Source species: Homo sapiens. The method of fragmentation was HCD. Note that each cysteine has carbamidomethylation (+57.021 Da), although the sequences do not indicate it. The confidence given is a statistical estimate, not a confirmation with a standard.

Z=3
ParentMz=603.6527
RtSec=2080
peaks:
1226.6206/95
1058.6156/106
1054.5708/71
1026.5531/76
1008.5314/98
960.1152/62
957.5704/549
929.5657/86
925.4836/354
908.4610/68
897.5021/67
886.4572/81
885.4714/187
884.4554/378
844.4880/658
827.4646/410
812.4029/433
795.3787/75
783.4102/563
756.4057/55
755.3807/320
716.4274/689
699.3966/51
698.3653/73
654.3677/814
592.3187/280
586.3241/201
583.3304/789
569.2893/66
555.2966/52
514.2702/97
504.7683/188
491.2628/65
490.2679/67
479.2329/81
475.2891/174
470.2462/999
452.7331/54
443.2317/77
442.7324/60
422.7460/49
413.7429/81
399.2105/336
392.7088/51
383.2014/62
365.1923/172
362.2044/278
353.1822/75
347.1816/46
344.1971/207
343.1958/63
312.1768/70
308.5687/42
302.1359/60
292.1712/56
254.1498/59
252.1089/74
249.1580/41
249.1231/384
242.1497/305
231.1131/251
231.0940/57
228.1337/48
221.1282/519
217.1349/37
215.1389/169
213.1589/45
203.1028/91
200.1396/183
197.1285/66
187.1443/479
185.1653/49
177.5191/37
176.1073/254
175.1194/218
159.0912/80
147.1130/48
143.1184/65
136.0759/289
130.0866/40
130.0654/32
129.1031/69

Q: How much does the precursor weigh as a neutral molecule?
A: The neutral mass is 1807.936 Da, from (m/z − 1.00728) × 3.

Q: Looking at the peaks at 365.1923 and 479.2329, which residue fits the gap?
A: The distance between the peaks is 114.0406, which fits the residue mass of asparagine (N), 114.0429.

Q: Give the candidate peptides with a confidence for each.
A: NLHNLYGLTEAIASHR
Confidence: 0.99
Alternatives: none

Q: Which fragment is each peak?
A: 136.0759 is imm Y; 175.1194 is y1; 187.1443 is internal LT-CO; 197.1285 is internal LT-H2O; 200.1396 is a2; 215.1389 is internal LT; 228.1337 is b2; 231.1131 is b4-H2O 2+; 252.1089 is internal HN; 292.1712 is y5 2+; 302.1359 is internal TEA; 312.1768 is y2; 343.1958 is internal AIAS; 347.1816 is b3-H2O; 365.1923 is b3; 383.2014 is y7-H2O 2+; 399.2105 is y3; 442.7324 is y8 2+; 470.2462 is y4; 479.2329 is b4; 490.2679 is y9-H2O 2+; 504.7683 is b9-H2O 2+; 569.2893 is b10-H2O 2+; 583.3304 is y5; 592.3187 is b5; 654.3677 is y6; 755.3807 is b6; 783.4102 is y7; 795.3787 is b7-NH3; 812.4029 is b7; 884.4554 is y8; 908.4610 is b8-NH3; 925.4836 is b8; 1008.5314 is b9-H2O; 1054.5708 is y10; 1226.6206 is b11
Apparently also in the isolation window: FTIQLQLSQK [z=2] - 147.1130 is y1; 249.1231 is b2; 362.2044 is b3; 475.2891 is y4; 716.4274 is y6; 844.4880 is b7; 957.5704 is y8; 1058.6156 is y9